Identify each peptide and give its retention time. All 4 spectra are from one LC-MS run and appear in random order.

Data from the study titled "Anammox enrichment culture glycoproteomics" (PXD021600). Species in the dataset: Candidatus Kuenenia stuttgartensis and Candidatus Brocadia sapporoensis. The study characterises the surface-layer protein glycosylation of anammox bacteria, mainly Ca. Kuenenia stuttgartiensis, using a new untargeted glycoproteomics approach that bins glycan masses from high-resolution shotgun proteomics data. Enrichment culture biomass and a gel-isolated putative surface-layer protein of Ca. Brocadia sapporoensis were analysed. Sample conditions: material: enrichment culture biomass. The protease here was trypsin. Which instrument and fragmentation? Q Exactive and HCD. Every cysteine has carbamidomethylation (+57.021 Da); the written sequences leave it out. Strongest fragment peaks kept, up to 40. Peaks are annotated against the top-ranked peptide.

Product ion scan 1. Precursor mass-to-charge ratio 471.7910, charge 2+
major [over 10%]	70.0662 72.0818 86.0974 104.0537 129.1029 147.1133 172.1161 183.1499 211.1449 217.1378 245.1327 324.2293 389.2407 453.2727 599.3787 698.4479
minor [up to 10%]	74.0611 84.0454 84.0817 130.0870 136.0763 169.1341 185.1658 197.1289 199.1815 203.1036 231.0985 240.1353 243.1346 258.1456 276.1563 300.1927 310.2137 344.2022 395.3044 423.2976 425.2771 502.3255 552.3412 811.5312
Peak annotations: 147.1133 = y1, 276.1563 = y2, 389.2407 = y3, 502.3255 = y4, 599.3787 = y5, 300.1927 = y5^2+, 698.4479 = y6, 811.5312 = y7, 245.1327 = b2, 344.2022 = b3, 129.1029 = y1-H2O, 130.0870 = y1-NH3, 258.1456 = y2-H2O, 217.1378 = a2, 169.1341 = internal VP-CO, 183.1499 = internal PI-CO, 197.1289 = internal VP, 211.1449 = internal PI, 243.1346 = internal LE, 310.2137 = internal LVP, 324.2293 = internal PIL, 423.2976 = internal LVPI, 453.2727 = internal PILE, 70.0662 = immonium P, 72.0818 = immonium V, 84.0454 = immonium E-H2O, 84.0817 = immonium K-NH3, 86.0974 = immonium L/I, 104.0537 = immonium M
First choice: MLVPILEK, probability 0.99
Eluted at 63.9 min

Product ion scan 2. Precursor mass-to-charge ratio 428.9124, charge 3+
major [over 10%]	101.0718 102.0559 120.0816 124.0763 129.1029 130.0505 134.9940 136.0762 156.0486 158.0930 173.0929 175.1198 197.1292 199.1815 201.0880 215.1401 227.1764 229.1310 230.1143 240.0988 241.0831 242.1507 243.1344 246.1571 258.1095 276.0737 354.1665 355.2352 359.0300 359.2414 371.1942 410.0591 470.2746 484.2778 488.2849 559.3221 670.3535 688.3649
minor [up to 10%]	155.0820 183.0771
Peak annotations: 175.1198 = y1, 246.1571 = y2, 359.2414 = y3, 488.2849 = y4, 559.3221 = y5, 688.3649 = y6, 227.1764 = b2, 355.2352 = b3, 484.2778 = b4, 158.0930 = y1-NH3, 229.1310 = y2-NH3, 470.2746 = y4-H2O, 670.3535 = y6-H2O, 199.1815 = a2, 173.0929 = internal EA-CO, 183.0771 = internal EA-H2O, 201.0880 = internal EA, 215.1401 = internal EL-CO, 230.1143 = internal QE-CO, 240.0988 = internal QE-H2O, 242.1507 = internal IQ, 243.1344 = internal EL, 258.1095 = internal QE, 371.1942 = internal IQE, 101.0718 = immonium Q, 102.0559 = immonium E
First choice: IIQELEAELAR, probability 0.99
Eluted at 78.4 min

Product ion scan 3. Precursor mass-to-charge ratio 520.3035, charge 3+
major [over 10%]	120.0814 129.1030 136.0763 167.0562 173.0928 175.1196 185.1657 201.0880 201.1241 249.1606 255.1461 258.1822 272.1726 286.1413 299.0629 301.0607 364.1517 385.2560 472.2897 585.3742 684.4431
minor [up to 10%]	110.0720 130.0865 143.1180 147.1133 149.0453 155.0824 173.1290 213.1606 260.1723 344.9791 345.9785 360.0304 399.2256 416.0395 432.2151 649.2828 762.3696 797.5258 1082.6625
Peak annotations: 175.1196 = y1, 272.1726 = y2, 385.2560 = y3, 472.2897 = y4, 585.3742 = y5, 684.4431 = y6, 797.5258 = y7, 1082.6625 = y10, 201.0880 = b2, 364.1517 = b3, 649.2828 = b6, 762.3696 = b7, 255.1461 = y2-NH3, 173.0928 = a2, 173.1290 = internal IS-CO, 185.1657 = internal LV-CO, 201.1241 = internal IS, 213.1606 = internal LV, 286.1413 = internal IDG, 399.2256 = internal IDGL, 136.0763 = immonium Y
First choice: AEYIDGLLVISLPR, probability 0.99
Eluted at 101.4 min

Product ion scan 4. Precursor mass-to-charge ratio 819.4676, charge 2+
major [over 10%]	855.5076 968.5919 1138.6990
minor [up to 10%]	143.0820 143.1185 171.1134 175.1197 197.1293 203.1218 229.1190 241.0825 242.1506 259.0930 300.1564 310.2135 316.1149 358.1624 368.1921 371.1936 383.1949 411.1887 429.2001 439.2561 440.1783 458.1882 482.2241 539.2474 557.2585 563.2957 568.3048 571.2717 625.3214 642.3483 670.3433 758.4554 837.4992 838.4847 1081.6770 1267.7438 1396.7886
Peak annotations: 175.1197 = y1, 758.4554 = y8, 855.5076 = y9, 968.5919 = y10, 1081.6770 = y11, 1138.6990 = y12, 1267.7438 = y13, 1396.7886 = y14, 143.0820 = b2, 242.1506 = b3, 371.1936 = b4, 557.2585 = b6, 670.3433 = b7, 837.4992 = y9-H2O, 838.4847 = y9-NH3, 482.2241 = b5-H2O, 539.2474 = b6-H2O, 642.3483 = a7, 143.1185 = internal AV-CO, 171.1134 = internal AV, 229.1190 = internal VE, 241.0825 = internal EE-H2O, 259.0930 = internal EE, 300.1564 = internal AVE, 316.1149 = internal EEG, 358.1624 = internal VEE, 368.1921 = internal PGGGV, 429.2001 = internal AVEE
First choice: AAVEEGILPGGGVSLLR, probability 0.99
Eluted at 84.7 min